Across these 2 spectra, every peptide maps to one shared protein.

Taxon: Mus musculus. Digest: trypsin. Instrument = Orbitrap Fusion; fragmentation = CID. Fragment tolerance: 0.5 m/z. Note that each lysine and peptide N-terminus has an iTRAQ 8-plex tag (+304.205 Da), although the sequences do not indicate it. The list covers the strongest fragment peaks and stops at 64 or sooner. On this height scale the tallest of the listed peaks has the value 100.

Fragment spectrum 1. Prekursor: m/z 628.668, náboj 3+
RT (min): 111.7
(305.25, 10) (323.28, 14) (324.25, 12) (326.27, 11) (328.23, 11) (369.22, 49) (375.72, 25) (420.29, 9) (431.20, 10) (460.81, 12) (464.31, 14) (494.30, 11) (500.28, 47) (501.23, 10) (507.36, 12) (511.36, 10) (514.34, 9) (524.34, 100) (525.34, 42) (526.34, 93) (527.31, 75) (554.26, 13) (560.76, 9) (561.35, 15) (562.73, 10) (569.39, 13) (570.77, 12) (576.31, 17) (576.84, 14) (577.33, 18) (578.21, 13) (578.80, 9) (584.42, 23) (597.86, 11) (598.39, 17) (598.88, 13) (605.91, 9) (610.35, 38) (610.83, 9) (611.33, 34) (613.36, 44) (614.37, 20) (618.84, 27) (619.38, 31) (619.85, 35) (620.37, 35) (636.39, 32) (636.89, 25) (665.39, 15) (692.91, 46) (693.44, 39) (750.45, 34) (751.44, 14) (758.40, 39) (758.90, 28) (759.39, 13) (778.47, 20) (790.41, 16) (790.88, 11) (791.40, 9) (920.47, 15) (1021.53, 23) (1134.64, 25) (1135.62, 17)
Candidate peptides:
1. SSGELWGIHLMPPR, probability 0.99
Fragment matches: 369.22 [y3], 500.28 [y4], 692.91 [b10^2+], 613.36 [y5], 758.40 [b11^2+], 610.35 [y10^2+], 750.45 [y6], 636.39 [b9^2+], 1134.64 [b8], 375.72 [y6^2+], 1021.53 [b7], 614.37 [y5 M+1], 778.47 [b5], 1135.62 [b8 M+1], 920.47 [y8], 665.39 [b4], 751.44 [y6 M+1], 554.26 [y9^2+], 460.81 [y8^2+], 511.36 [b7^2+], 501.23 [y4 M+1]

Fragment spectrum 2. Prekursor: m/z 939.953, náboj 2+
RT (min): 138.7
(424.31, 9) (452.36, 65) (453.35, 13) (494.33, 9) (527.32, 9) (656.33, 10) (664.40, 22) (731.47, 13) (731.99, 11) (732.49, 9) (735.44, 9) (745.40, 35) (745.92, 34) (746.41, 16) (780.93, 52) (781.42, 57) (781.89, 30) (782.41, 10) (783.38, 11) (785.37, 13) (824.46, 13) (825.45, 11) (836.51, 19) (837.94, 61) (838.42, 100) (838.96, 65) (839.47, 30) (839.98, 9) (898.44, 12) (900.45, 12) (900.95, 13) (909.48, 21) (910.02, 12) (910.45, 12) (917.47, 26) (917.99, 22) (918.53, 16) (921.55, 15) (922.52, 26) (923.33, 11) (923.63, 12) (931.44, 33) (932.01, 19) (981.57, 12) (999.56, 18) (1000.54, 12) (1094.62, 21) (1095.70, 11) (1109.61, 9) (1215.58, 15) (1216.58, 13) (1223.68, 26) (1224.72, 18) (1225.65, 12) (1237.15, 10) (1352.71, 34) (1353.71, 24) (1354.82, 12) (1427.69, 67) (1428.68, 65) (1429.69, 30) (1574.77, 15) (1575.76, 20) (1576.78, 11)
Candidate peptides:
1. FPDMSVIEEHANW, probability 0.99
Fragment matches: 1427.69 [y12], 452.36 [b1], 1428.68 [y12 M+1], 837.94 [b12^2+], 780.93 [b11^2+], 745.40 [b10^2+], 1352.71 [b9], 931.44 [precursor-18^2+], 1223.68 [b8], 1353.71 [b9 M+1], 664.40 [b3], 1094.62 [b7], 1224.72 [b8 M+1], 1215.58 [y10], 785.37 [y6], 1216.58 [y10 M+1], 453.35 [b1 M+1], 898.44 [y7], 981.57 [b6], 1095.70 [b7 M+1], 656.33 [y5], 527.32 [y4], 424.31 [a1]

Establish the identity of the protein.
Phosphatidylinositol 4,5-bisphosphate 3-kinase catalytic subunit alpha isoform (Pik3ca, P42337).

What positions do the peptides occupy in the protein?
SSGELWGIHLMPPR (6-19), FPDMSVIEEHANW (486-498).

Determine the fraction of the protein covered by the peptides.
Residues covered: 27; residues in the protein: 1068; coverage: 3%.